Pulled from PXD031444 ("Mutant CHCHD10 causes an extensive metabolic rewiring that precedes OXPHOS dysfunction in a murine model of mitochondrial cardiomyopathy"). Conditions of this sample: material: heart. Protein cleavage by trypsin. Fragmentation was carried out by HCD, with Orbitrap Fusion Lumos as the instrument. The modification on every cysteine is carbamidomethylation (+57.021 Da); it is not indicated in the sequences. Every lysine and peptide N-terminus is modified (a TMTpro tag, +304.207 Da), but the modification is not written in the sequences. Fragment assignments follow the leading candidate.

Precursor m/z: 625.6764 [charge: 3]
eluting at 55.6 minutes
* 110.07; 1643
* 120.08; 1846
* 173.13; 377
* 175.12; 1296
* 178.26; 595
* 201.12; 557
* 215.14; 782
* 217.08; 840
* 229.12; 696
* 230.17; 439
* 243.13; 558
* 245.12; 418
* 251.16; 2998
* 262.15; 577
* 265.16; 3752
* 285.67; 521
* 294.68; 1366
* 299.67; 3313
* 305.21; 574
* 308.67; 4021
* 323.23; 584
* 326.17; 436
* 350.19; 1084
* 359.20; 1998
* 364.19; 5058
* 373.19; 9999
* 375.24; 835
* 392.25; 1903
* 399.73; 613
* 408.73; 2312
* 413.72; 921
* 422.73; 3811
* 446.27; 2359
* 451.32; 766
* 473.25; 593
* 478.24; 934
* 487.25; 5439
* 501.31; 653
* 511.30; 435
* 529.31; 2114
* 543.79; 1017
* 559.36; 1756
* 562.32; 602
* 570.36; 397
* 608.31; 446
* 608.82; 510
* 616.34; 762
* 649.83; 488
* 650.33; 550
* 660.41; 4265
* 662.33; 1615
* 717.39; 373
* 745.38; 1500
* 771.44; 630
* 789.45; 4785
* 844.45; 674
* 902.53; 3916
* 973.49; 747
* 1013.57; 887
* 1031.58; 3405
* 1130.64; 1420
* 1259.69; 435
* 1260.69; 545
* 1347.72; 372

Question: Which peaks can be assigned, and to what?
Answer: 373.19 -> b4++, 487.25 -> b6++, 364.19 -> b4-H2O++, 789.45 -> y7, 660.41 -> y6, 308.67 -> b3++, 902.53 -> y8, 422.73 -> b5++, 265.16 -> b2++, 1031.58 -> y9, 299.67 -> b3-H2O++, 446.27 -> y4, 529.31 -> b2, 392.25 -> b1, 559.36 -> y5, 110.07 -> H immonium, 745.38 -> b4, 1130.64 -> y10, 175.12 -> y1, 543.79 -> b7++, 478.24 -> b6-H2O++, 413.72 -> b5-H2O++, 1013.57 -> y9-H2O, 217.08 -> internal SE, 375.24 -> y3, 215.14 -> internal TL, 616.34 -> b3, 973.49 -> b6, 229.12 -> internal EV, 844.45 -> b5, 501.31 -> a2, 771.44 -> y7-H2O, 262.15 -> y2, 305.21 -> cleaved tag, 243.13 -> internal EL, 201.12 -> internal LS, 650.33 -> b9-H2O++ isotope, 1260.69 -> y11 isotope, 608.82 -> b8++ isotope, 649.83 -> b9-H2O++, 608.31 -> b8++, 1259.69 -> y11, 511.30 -> b2-H2O, 245.12 -> y2-NH3, 173.13 -> internal LS-CO, 717.39 -> a4

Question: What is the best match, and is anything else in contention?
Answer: SHSEVELETLALSR - 0.99

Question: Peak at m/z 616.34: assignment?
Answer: m/z 616.34 = b3; the first 3 residues (SHS), charge 1+.

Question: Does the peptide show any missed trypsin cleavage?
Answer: Count: 0.

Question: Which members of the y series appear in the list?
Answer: y1, y2, y3, y4, y5, y6, y7, y8, y9, y10 and y11.